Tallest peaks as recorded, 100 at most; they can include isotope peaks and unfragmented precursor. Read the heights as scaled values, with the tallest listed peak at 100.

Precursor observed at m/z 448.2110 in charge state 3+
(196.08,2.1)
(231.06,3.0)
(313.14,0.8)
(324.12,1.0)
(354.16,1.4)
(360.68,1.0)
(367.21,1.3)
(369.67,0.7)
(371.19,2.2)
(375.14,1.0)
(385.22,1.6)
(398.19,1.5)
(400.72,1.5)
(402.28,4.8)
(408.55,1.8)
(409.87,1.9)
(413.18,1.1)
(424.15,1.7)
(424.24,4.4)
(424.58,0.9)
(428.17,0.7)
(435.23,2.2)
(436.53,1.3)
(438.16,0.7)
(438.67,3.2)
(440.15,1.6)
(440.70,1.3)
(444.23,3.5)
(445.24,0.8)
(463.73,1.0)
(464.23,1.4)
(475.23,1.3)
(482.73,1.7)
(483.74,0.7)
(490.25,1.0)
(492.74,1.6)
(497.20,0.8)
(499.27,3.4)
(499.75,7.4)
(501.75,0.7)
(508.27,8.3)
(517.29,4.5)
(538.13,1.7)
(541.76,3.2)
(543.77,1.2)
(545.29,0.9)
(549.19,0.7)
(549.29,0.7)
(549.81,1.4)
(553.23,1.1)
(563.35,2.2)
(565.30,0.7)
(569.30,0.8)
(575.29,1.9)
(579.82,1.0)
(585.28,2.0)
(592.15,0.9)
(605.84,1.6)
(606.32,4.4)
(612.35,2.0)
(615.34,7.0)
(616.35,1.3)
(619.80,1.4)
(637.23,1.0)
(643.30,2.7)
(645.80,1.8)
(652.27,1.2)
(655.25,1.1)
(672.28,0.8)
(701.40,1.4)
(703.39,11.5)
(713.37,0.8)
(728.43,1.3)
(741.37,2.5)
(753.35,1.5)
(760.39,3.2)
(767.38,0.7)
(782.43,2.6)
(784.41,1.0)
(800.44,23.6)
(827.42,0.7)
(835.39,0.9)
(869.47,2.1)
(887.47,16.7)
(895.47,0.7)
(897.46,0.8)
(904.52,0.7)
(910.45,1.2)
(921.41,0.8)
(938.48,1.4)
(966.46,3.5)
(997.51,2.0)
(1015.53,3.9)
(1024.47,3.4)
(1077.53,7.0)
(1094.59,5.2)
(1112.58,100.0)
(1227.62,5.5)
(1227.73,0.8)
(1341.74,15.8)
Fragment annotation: y3 +RVK 402.28, y5 +WD 703.39, y6 +P 800.44, y6^2 400.72, y7 +S 887.47, y7^2 444.23, y8 +Q 1015.53, y8^2 508.27, y9 +P 1112.58, y10 +D 1227.62, y6-H2O 782.43, y7-H2O 869.47, y7-H2O^2 435.23, y8-H2O 997.51, y8-NH3^2 499.75, y9-H2O 1094.59, b4-H2O 438.16
Best hit: DDPQSPWDRVK, 0.90
Formula: C58H87N17O20
Precursor error: -15.0 ppm
Share of listed intensity explained: 57%
Backbone bonds with an ion: 7 of 10
Precursor neutral mass: 1341.611 Da
Order taken from the database: W7-D8, R9-K11

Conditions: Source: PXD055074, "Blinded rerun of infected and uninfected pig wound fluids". Species: Sus scrofa domesticus. Conditions of this sample: material: wound fluid from dressing; time: 24 hours post infection (day 1); extract: endogenous peptides (30 kDa filtrate). Protein digestion was performed with trypsin. MS used: timsTOF HT.